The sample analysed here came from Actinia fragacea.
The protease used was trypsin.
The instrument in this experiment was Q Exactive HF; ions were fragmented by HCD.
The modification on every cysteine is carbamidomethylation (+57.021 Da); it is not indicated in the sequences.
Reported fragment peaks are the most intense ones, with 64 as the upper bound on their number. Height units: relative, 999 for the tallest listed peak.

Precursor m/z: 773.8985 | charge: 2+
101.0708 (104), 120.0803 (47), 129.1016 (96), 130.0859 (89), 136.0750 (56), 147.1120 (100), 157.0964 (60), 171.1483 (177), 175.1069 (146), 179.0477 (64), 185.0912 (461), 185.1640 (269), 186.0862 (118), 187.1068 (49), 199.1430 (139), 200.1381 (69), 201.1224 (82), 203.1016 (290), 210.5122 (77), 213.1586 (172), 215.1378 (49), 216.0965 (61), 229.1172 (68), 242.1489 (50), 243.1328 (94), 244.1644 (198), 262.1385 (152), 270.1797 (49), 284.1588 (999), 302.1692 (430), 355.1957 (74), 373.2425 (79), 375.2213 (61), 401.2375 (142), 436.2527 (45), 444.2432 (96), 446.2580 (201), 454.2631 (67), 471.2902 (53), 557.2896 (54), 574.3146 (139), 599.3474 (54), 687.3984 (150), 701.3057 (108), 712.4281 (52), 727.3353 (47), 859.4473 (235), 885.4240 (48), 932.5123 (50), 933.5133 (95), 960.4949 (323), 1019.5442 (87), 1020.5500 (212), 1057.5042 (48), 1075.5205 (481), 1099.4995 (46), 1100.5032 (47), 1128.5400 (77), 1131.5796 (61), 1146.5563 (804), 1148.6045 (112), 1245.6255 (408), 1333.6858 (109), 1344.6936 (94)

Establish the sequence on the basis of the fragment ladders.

The precursor has m/z 773.8985 and charge 2+, which gives a neutral mass of 1545.782 Da.

y ladder, read from the C-terminal end, beginning with water plus a proton (19.018):
y1 147.1120: +128.0942 = K
y2 262.1385: +115.0265 = D
y3 375.2213: +113.0828 = L/I
y4 446.2580: +71.0367 = A
y5 574.3146: +128.0566 = Q
y6 687.3984: +113.0838 = L/I
y8 859.4473: +172.0489 = perhaps D + G (order unknown)
y9 960.4949: +101.0476 = T
y10 1075.5205: +115.0256 = D
y11 1146.5563: +71.0358 = A
y12 1245.6255: +99.0692 = V
y13 1344.6936: +99.0681 = V
Intact peptide (MH+) less the final y ion: 202.10 = perhaps A + M, or T + T (order unknown)

Starting from a proton (1.007), the b series reads from the N-terminus:
b2 203.1016: +202.0943 = perhaps A + M, or T + T (order unknown)
b3 302.1692: +99.0676 = V
b4 401.2375: +99.0683 = V

That gives <gap 202.0943>VVADT<gap 172.0489>LQALDK; these steps do not settle the rest. Mass does not tell L from I, so L stands for either.

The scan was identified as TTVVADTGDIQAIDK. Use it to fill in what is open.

202.0943: TT, 202.095 by calculation
172.0489: GD, 172.048 by calculation
Whole peptide: calculated 1545.789 Da, measured 1545.782.

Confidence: secure, 99%
Explained peaks: y1 at 147.1120, y2 at 262.1385, y3 at 375.2213, y4 at 446.2580, y5 at 574.3146, y6 at 687.3984, y8 at 859.4473, y9 at 960.4949, y10 at 1075.5205, y11 at 1146.5563, y12 at 1245.6255, y13 at 1344.6936, b2 at 203.1016, b3 at 302.1692, b4 at 401.2375, y1-H2O at 129.1016, y1-NH3 at 130.0859, y5-NH3 at 557.2896, y10-H2O at 1057.5042, y11-H2O at 1128.5400, b2-H2O at 185.0912, b3-H2O at 284.1588, b5-H2O at 454.2631, a2 at 175.1069, a4 at 373.2425, internal VV-CO at 171.1483, internal VV at 199.1430, internal TV at 201.1224, internal DI at 229.1172, internal IQ at 242.1489, internal VVA at 270.1797, immonium Q at 101.0708